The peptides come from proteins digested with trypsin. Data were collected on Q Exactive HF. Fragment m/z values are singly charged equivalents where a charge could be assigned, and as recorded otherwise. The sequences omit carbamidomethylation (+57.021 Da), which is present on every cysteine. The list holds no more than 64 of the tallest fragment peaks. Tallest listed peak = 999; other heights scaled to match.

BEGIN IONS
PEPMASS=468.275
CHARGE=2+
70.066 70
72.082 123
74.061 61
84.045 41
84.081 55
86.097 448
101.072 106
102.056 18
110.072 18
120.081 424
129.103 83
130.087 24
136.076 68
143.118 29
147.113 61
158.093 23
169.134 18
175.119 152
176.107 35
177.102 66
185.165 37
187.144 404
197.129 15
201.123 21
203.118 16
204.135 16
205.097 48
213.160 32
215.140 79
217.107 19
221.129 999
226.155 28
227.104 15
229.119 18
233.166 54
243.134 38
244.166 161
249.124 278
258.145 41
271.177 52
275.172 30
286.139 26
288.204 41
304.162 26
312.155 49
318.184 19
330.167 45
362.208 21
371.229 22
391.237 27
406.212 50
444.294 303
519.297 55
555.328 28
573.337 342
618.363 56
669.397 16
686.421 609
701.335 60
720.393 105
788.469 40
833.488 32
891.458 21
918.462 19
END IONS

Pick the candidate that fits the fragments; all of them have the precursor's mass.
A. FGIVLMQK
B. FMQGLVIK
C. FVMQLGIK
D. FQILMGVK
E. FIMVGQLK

A = FGIVLMQK. Matched b and y ions by option: 8 for A, 2 for B, 2 for C, 2 for D and 2 for E.

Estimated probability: 98%
Peak assignments: 147.113 y1 | 275.172 y2 | 406.212 y3 | 519.297 y4 | 618.363 y5 | 788.469 y7 | 205.097 b2 | 318.184 b3 | 129.103 y1-18 | 130.087 y1-17 | 258.145 y2-17 | 177.102 a2 | 72.082 V immonium | 84.045 Q-17 immonium | 84.081 K-17 immonium | 86.097 L/I immonium | 101.072 Q immonium | 120.081 F immonium
Probable co-eluting peptide: TFLEGVIR/2 at m/z 467.77, with 175.119 y1 | 249.124 b2 | 288.204 y2 | 362.208 b3 | 444.294 y4 | 573.337 y5 | 686.421 y6 | 833.488 y7